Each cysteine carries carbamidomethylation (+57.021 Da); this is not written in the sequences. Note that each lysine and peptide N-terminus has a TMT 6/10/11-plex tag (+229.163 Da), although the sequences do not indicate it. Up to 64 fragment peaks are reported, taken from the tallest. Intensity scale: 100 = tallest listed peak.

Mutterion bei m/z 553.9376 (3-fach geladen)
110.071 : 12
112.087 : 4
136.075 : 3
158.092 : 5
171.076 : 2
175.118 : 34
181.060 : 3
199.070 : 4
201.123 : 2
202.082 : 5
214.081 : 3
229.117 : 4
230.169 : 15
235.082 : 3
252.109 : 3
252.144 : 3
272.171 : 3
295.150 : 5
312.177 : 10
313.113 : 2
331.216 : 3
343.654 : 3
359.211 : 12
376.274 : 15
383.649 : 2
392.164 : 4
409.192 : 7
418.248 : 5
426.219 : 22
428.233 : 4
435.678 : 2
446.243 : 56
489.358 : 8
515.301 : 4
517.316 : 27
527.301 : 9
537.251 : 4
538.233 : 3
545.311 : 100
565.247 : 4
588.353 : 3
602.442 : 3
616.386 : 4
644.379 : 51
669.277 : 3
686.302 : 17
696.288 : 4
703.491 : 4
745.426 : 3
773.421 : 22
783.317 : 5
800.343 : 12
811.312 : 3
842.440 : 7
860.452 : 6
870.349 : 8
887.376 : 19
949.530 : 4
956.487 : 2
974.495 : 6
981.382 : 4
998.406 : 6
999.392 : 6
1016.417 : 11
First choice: ESVVESNMENHR (very strong)
Modified residues: only the fixed ones | Chemical formula: C64[13C]4H111N20[15N]O25S | Theoretical neutral mass: 1658.7885 Da | Error: +1.5 ppm | Explained intensity: 86% | Protein match: RIB72 protein (CHLRE_02g091700v5, Q8LKK4) | Residues: 104-115 | Precursor neutral mass: 1658.791 Da | Order not shown by the fragments: M8-E9
Marked peaks:
- H immonium, 110.071
- R-NH3 immonium, 112.087
- y1-NH3, 158.092
- y1, 175.118
- internal VE-CO, 201.123
- internal SN, 202.082
- internal VE, 229.117
- intact tag, 230.169
- internal NH, 252.109
- y2-NH3, 295.150
- y2, 312.177
- a1, 331.216
- y5++, 343.654
- b1, 359.211
- y6-NH3++, 392.164
- y3-NH3, 409.192
- a2, 418.248
- y3, 426.219
- b2-H2O, 428.233
- y7-NH3++, 435.678
- b2, 446.243
- a3, 517.316
- b3-H2O, 527.301
- y4-H2O, 537.251
- y4-NH3, 538.233
- b3, 545.311
- a4, 616.386
- b4, 644.379
- y5-NH3, 669.277
- y5, 686.302
- a5, 745.426
- b5, 773.421
- y6-NH3, 783.317
- y6, 800.343
- b6-H2O, 842.440
- b6, 860.452
- y7-NH3, 870.349
- y7, 887.376
- b7-H2O, 956.487
- b7, 974.495
- y8-H2O, 998.406
- y8-NH3, 999.392
- y8, 1016.417

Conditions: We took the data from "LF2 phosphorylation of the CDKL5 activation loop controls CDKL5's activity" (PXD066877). The analysed material came from Chlamydomonas reinhardtii. Enzyme: trypsin. Fragmentation | HCD.